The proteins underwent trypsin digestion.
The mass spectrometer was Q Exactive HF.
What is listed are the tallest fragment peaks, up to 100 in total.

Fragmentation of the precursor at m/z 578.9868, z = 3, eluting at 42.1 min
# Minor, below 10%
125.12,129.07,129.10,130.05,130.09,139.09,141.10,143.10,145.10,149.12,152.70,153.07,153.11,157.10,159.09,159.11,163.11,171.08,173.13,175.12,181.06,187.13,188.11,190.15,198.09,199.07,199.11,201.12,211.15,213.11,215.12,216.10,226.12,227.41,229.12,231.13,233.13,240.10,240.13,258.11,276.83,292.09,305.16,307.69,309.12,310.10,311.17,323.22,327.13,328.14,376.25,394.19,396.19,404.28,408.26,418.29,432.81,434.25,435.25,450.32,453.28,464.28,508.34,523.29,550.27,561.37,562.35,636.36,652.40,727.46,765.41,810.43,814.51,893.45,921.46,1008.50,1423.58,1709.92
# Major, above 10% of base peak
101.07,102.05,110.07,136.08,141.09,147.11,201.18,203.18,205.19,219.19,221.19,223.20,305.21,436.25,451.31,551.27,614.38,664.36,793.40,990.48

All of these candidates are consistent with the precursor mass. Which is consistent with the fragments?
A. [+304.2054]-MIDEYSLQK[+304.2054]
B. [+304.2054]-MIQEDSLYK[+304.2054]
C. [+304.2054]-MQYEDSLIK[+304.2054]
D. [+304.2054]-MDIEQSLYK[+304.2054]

It is D, [+304.2054]-MDIEQSLYK[+304.2054]. Totals of matched b and y ions: 4 for A, 8 for B, 2 for C and 10 for D.

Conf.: very strong, 99%
Assignments:
* 101.07 = Q immonium
* 102.05 = E immonium
* 136.08 = Y immonium
* 173.13 = internal SL-CO
* 201.12 = internal SL
* 240.10 = internal EQ-H2O
* 258.11 = internal EQ
* 307.69 = y2^2
* 408.26 = a1
* 436.25 = b1
* 451.31 = y1
* 523.29 = a2
* 551.27 = b2
* 614.38 = y2
* 636.36 = a3
* 664.36 = b3
* 727.46 = y3
* 793.40 = b4
* 921.46 = b5
* 990.48 = b6-H2O
* 1008.50 = b6